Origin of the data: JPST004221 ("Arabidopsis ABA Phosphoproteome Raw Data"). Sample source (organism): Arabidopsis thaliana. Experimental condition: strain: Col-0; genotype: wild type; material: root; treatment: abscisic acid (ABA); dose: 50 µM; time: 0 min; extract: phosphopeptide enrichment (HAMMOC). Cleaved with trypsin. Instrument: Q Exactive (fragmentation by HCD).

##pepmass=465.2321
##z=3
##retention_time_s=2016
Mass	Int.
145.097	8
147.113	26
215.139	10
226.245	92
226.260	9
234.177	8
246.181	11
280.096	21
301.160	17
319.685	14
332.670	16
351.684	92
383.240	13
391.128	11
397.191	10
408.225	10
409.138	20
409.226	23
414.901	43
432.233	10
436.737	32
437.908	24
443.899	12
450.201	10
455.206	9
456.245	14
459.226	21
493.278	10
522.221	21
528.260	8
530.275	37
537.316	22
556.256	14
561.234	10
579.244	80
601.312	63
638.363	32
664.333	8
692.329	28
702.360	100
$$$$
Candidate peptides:
  C(+47.98)KELGITAM(+15.99)HVK: 90%
Precursor mass error: +0.2 ppm; Intensity explained: 77%; Bonds covered: 11 of 11; Stretches of unproven order: none
Peak annotations: 702.360 is y6 | 351.684 is y6++ | 579.244 is b5 | 601.312 is y5 | 414.901 is y11+++ | 530.275 is y4 | 638.363 is y6-CH4SO | 436.737 is y8++ | 692.329 is b6 | 147.113 is y1 | 537.316 is y5-CH4SO | 522.221 is b4 | 459.226 is precursor-H2O+++ | 280.096 is b2 | 409.138 is b3 | 301.160 is y5++ | 319.685 is y6-CH4SO++ | 383.240 is y3 | 443.899 is precursor-CH4SO+++ | 391.128 is b3-H2O | 246.181 is y2 | 561.234 is b5-H2O | 408.225 is y7++ | 215.139 is internal IT | 397.191 is b7++ | 493.278 is y9++ | 455.206 is internal AM(+15.99)HV | 664.333 is a6